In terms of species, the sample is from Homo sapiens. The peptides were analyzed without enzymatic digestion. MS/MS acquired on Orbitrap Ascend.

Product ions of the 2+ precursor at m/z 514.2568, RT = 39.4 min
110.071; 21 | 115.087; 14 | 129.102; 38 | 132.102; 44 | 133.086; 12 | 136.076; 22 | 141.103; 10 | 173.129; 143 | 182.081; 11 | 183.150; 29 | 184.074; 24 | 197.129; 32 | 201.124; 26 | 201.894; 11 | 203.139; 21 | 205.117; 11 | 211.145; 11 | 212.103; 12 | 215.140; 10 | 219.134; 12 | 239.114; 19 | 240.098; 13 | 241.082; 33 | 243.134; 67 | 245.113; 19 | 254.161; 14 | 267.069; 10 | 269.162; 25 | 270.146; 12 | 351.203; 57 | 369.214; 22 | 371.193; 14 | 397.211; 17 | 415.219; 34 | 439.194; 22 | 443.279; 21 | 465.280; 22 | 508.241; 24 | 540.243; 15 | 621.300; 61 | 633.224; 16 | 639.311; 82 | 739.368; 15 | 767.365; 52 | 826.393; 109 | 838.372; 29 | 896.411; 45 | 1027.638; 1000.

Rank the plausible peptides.
THAETVQEL
Chance of being right: 0.99

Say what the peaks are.
132.102 = y1+, 239.114 = b2+, 439.194 = b4+, 540.243 = b5+, 639.311 = b6+, 767.365 = b7+, 896.411 = b8+, 243.134 = y2-H2O+, 371.193 = y3-H2O+, 621.300 = b6-H2O+, 110.071 = H immonium

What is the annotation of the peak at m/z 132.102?
The peak at m/z 132.102 comes from y1+, that is, the last residue (L), charge 1+.

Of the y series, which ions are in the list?
y1.

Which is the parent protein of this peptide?
Protein fantom (RPGRIP1L, Q68CZ1), residues 501 to 509.